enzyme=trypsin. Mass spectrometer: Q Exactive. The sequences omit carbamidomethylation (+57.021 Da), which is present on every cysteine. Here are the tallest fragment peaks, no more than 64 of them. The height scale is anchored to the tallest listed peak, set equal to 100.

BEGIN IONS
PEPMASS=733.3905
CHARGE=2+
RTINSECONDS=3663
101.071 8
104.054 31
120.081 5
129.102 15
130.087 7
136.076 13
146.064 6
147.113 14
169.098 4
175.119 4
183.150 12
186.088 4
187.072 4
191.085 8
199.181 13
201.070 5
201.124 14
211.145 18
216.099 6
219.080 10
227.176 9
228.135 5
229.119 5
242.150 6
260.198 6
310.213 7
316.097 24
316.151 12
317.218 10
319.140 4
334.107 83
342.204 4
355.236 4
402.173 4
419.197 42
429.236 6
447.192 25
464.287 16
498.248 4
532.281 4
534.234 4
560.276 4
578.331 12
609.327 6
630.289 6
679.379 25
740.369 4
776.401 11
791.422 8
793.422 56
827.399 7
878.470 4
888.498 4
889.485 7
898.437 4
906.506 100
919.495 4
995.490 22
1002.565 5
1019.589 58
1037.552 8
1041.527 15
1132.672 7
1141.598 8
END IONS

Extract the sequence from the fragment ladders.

The precursor sits at m/z 733.3905 with charge 2+, so the neutral mass is 1464.766 Da.

y series, reading in from the C-terminus, initial value water plus a proton (19.018):
y1 147.113: +128.095 = K
y2 260.198: +113.085 = L/I
y3 317.218: +57.020 = G
y4 464.287: +147.069 = F
y5 578.331: +114.044 = N
y6 679.379: +101.048 = T
y7 793.422: +114.043 = N
y8 906.506: +113.084 = L/I
y9 1019.589: +113.083 = L/I
y10 1132.672: +113.083 = L/I
Delta mass, final y ion to intact peptide (MH+): 333.10 = perhaps M(+15.99) + W (order unknown)

Take a proton (1.007) as the start and read the b series from the N-terminus:
b2 219.080: +218.073 = perhaps A + M(+15.99), or M + S (order unknown)
b3 334.107: +115.027 = D
b4 447.192: +113.085 = L/I
b5 560.276: +113.084 = L/I

Result: [218.073 Da]DLLLNTNFGLK, incomplete where a mass is shown. Each L may be isoleucine.

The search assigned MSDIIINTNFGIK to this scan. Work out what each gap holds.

Gap 218.073 -> MS (218.073)
The peptide's calculated mass is 1464.765 Da.

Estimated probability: 99%
Assigned peaks:
| m/z | ion |
|---|---|
| 147.113 | y1 |
| 260.198 | y2 |
| 317.218 | y3 |
| 464.287 | y4 |
| 578.331 | y5 |
| 679.379 | y6 |
| 793.422 | y7 |
| 906.506 | y8 |
| 1019.589 | y9 |
| 1132.672 | y10 |
| 219.080 | b2 |
| 334.107 | b3 |
| 447.192 | b4 |
| 560.276 | b5 |
| 129.102 | y1-H2O |
| 130.087 | y1-NH3 |
| 776.401 | y7-NH3 |
| 888.498 | y8-H2O |
| 889.485 | y8-NH3 |
| 1002.565 | y9-NH3 |
| 201.070 | b2-H2O |
| 316.097 | b3-H2O |
| 191.085 | a2 |
| 419.197 | a4 |
| 532.281 | a5 |
| 199.181 | int(II-CO) |
| 201.124 | int(DI-CO) |
| 216.099 | int(NT) |
| 227.176 | int(II) |
| 228.135 | int(IN) |
| 229.119 | int(DI) |
| 316.151 | int(SDI) |
| 319.140 | int(NFG) |
| 342.204 | int(DII) |
| 429.236 | int(SDII) |
| 104.054 | immonium M |
| 120.081 | immonium F |